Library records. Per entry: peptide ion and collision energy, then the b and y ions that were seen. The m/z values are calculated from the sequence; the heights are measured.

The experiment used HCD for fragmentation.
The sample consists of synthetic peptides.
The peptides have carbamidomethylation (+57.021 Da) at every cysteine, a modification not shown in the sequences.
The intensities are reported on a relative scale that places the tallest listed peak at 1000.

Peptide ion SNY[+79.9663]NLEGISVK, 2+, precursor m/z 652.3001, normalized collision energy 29
147.113 [340] (y1)
202.082 [590] (b2)
246.181 [160] (y2)
333.213 [940] (y3)
445.112 [450] (b3)
446.297 [100] (y4)
503.319 [980] (y5)
559.155 [240] (b4)
608.784 [190] (y10++)
632.361 [1000] (y6)
672.239 [250] (b5)
745.445 [470] (y7)
801.281 [90] (b6)
858.303 [50] (b7)
859.488 [700] (y8)
971.387 [70] (b8)
1058.419 [20] (b9)
1102.518 [960] (y9)
1157.487 [10] (b10)
1216.561 [10] (y10)

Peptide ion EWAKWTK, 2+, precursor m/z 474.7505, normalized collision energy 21
147.113 [330] (y1)
248.160 [200] (y2)
281.671 [10] (y4++)
316.129 [220] (b2)
317.190 [90] (y5++)
387.166 [50] (b3)
410.229 [530] (y6++)
434.240 [390] (y3)
515.261 [30] (b4)
562.335 [270] (y4)
633.372 [1000] (y5)
701.341 [30] (b5)
802.388 [170] (b6)
819.451 [40] (y6)

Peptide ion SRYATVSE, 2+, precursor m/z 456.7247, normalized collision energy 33
148.060 [900] (y1)
235.092 [1000] (y2)
244.140 [90] (b2)
383.198 [20] (b7++)
407.204 [50] (b3)
478.241 [120] (b4)
579.289 [770] (b5)
678.357 [610] (b6)
765.389 [190] (b7)

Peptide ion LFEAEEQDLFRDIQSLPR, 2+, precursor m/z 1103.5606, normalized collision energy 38
175.119 [190] (y1)
261.160 [420] (b2)
272.172 [390] (y2)
385.256 [100] (y3)
390.202 [240] (b3)
461.239 [100] (b4)
472.288 [140] (y4)
566.317 [50] (y9++)
590.282 [40] (b5)
600.346 [160] (y5)
622.859 [1000] (y10++)
680.373 [80] (y11++)
713.430 [620] (y6)
719.325 [40] (b6)
744.402 [250] (y12++)
747.349 [40] (b12++)
808.923 [190] (y13++)
828.457 [230] (y7)
873.444 [10] (y14++)
908.963 [260] (y15++)
962.410 [60] (b8)
973.484 [60] (y16++)
1016.505 [10] (b17++)
1047.019 [30] (y17++)
1244.711 [40] (y10)
1378.664 [40] (b11)
1493.691 [150] (b12)

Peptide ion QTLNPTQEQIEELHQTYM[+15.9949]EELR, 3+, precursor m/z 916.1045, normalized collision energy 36
175.119 [550] (y1)
230.114 [1000] (b2)
288.203 [675] (y2)
343.198 [225] (b3)
417.246 [312] (y3)
457.241 [62] (b4)
546.288 [188] (y4)
611.780 [162] (y9++)
668.322 [62] (y10++)
693.324 [75] (y5)
732.843 [62] (y11++)
856.387 [238] (y6)
917.936 [50] (y14++)
957.435 [425] (y7)
1085.493 [387] (y8)
1145.536 [150] (y18++)
1222.552 [500] (y9)
1335.636 [150] (y10)
1464.679 [62] (y11)
1593.721 [188] (y12)
1706.805 [62] (y13)

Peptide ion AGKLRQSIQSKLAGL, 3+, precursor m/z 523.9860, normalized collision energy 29
129.066 [140] (b2)
132.102 [320] (y1)
189.123 [440] (y2)
257.161 [80] (b3)
260.160 [150] (y3)
263.677 [70] (b5++)
327.706 [140] (b6++)
358.719 [80] (y7++)
370.245 [120] (b4)
371.222 [270] (b7++)
373.245 [60] (y4)
415.261 [40] (y8++)
427.764 [710] (b8++)
491.793 [330] (b9++)
501.340 [110] (y5)
526.346 [40] (b5)
535.309 [100] (b10++)
588.372 [600] (y6)
599.357 [360] (b11++)
600.857 [310] (y11++)
654.405 [70] (b6)
655.899 [480] (b12++)
657.399 [1000] (y12++)
691.417 [470] (b13++)
716.430 [780] (y7)
719.928 [270] (b14++)
721.446 [250] (y13++)
741.437 [250] (b7)
749.957 [290] (y14++)
829.514 [60] (y8)
854.521 [190] (b8)
916.546 [20] (y9)
982.579 [50] (b9)
1069.611 [50] (b10)